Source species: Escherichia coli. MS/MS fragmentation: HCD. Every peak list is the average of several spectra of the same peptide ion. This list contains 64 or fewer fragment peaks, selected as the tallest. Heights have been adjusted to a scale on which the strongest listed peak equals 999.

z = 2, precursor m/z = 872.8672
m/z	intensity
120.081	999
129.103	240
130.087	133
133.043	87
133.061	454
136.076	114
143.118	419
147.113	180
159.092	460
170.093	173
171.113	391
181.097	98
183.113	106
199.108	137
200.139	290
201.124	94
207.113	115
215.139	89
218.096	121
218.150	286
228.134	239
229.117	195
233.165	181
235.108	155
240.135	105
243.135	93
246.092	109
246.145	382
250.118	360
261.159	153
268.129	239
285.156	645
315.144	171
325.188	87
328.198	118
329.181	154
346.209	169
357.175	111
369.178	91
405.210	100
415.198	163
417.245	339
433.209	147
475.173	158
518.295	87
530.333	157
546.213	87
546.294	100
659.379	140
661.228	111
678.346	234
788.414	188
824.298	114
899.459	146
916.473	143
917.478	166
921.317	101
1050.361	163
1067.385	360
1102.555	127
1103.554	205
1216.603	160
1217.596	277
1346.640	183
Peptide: AGWC[Carbamidomethyl]ADYNEPTSFLN, 99%
Chemical formula: C77H105N19O26S; Theoretical neutral mass: 1743.7199 Da; Share of listed intensity explained: 36%; Protein match: Periplasmic oligopeptide-binding protein OppA (oppA, P23843); Species: Escherichia coli; Stretches of unproven order: A1-W3, N8-E9, P10-F13
Fragment matches: imm F = 120.081; imm W = 159.092; y1 = 133.061; y2 = 246.145; b9 = 1067.385; y2-H2O = 228.134; y6 = 678.346; y2-NH3 = 229.117; b3 = 315.144; b9-NH3 = 1050.361; b4 = 475.173; int PTSF = 433.209; imm Y = 136.076; b7 = 824.298; b6 = 661.228; b8-NH3 = 921.317; int PTSFL = 546.294; b5 = 546.213; imm C(cam) = 133.043